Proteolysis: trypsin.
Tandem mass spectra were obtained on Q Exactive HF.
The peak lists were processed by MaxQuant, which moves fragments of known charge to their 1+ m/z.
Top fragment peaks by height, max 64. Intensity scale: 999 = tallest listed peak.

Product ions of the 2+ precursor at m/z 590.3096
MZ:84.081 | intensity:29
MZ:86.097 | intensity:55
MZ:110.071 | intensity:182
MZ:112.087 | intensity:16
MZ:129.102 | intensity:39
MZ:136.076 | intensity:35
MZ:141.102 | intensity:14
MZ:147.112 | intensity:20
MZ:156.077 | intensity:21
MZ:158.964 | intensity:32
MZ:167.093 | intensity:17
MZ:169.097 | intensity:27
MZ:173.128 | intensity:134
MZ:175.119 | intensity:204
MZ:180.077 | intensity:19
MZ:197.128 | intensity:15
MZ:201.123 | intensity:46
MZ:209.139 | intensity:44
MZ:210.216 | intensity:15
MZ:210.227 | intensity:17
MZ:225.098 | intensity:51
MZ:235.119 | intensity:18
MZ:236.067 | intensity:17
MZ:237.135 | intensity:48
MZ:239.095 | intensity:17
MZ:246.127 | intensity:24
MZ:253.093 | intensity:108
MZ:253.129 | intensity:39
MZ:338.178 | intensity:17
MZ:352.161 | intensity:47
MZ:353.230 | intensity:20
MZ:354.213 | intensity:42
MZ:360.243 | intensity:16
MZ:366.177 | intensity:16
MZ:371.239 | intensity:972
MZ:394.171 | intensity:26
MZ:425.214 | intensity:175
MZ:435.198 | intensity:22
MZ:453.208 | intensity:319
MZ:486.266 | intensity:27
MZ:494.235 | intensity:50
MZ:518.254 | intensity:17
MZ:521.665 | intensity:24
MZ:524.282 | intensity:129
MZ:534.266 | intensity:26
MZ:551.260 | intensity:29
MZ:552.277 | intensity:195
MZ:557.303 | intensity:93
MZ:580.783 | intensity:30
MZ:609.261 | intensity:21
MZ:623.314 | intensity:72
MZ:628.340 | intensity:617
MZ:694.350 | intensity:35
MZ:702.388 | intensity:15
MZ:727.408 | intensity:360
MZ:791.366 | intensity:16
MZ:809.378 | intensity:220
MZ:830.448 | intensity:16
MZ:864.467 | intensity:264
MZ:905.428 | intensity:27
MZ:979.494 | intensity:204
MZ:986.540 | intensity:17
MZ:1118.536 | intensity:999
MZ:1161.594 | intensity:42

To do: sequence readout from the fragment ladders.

The precursor at m/z 590.3096 with charge 2+ has a neutral mass of 1178.605 Da.

From the C-terminus, the y series, with water plus one proton (19.018) as its origin:
y1 175.119: +156.101 = R
y3 371.239: +196.120 = tentatively P + V, order unknown
y4 486.266: +115.027 = D
y5 557.303: +71.037 = A
y6 628.340: +71.037 = A
y7 727.408: +99.068 = V
y8 864.467: +137.059 = H
y9 979.494: +115.027 = D
Subtracting the last y ion from MH+: 200.12 = tentatively L/I + S, or T + V, order unknown

b ladder as read from the N-terminus, with a proton (1.007) as the base:
b2 201.123: +200.116 = tentatively L/I + S, or T + V, order unknown
b4 453.208: +252.085 = tentatively D + H, order unknown
b5 552.277: +99.069 = V
b6 623.314: +71.037 = A
b7 694.350: +71.036 = A
b8 809.378: +115.028 = D
From: last b ion; to: whole peptide (MH+ - H2O); difference: 352.22 = a stretch of undetermined residues

What the steps support is [200.116 Da]DHVAAD[196.120 Da]R; they leave the rest open.

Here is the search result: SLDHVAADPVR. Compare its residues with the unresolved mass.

Gap 200.116 -> SL (200.116)
Gap 196.120 -> PV (196.121)
Total: 1178.604 Da calculated, 1178.605 Da from the precursor.

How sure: 99%
Assigned peaks:
175.119: y1+
371.239: y3+
486.266: y4+
557.303: y5+
628.340: y6+
727.408: y7+
864.467: y8+
979.494: y9+
201.123: b2+
453.208: b4+
552.277: b5+
623.314: b6+
694.350: b7+
809.378: b8+
353.230: y3-H2O+
354.213: y3-NH3+
435.198: b4-H2O+
534.266: b5-H2O+
791.366: b8-H2O+
173.128: a2+
425.214: a4+
524.282: a5+
197.128: internal PV
209.139: internal HV-CO
225.098: internal DH-CO
237.135: internal HV
253.093: internal DH
352.161: internal DHV
366.177: internal LDH
86.097: immonium L/I
110.071: immonium H
112.087: immonium R-NH3